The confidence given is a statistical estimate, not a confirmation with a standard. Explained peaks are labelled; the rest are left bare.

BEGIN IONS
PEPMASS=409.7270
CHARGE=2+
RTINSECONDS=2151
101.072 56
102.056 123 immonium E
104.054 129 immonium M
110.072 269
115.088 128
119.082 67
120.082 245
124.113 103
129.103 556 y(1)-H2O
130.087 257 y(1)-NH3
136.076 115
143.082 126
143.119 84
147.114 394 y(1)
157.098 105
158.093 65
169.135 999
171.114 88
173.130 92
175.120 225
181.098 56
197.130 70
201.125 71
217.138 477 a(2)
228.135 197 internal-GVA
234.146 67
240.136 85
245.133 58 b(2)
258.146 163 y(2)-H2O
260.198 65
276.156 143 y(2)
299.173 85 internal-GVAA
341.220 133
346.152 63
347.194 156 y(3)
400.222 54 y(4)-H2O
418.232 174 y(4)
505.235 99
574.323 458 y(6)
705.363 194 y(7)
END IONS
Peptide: LMGVAAEK (confident)
Modified residues: none
Molecular formula: C35H63N9O11S
Monoisotopic mass: 817.4368 Da
Mass error: +3.3 ppm
Share of listed intensity explained: 51%
Bond coverage: 6 of 7
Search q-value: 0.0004
Protein match: Acetyl-CoA acetyltransferase (ERG10, A0A1D8PH52)
Taxon: Candida albicans
Residues the ladder does not order: G3-V4

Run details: Sample from Candida albicans. Conditions of this sample: material: isolated mitochondria; extract: FASP trypsin digest. Protein cleavage by trypsin. Instrument = LTQ Orbitrap Elite; fragmentation = HCD.